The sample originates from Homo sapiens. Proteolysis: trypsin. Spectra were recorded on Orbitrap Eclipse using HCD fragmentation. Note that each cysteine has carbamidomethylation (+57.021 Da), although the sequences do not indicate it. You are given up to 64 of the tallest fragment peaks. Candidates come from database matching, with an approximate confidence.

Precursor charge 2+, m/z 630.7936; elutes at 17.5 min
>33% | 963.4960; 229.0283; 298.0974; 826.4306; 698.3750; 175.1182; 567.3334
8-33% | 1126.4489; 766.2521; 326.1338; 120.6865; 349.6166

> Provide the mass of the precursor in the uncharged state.
1259.573 Da, obtained as 2 × (m/z − 1.00728).

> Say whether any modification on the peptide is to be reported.
Negative.

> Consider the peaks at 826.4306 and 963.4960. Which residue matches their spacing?
The gap amounts to 137.0654; the matching residue is histidine (H) at residue mass 137.0589.

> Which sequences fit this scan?
HCHQMGVVHR
Match probability: 99%

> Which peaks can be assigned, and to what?
y1 (175.12) | b2 (298.10) | y5 (567.33) | y6 (698.38) | y7 (826.43) | y8 (963.50)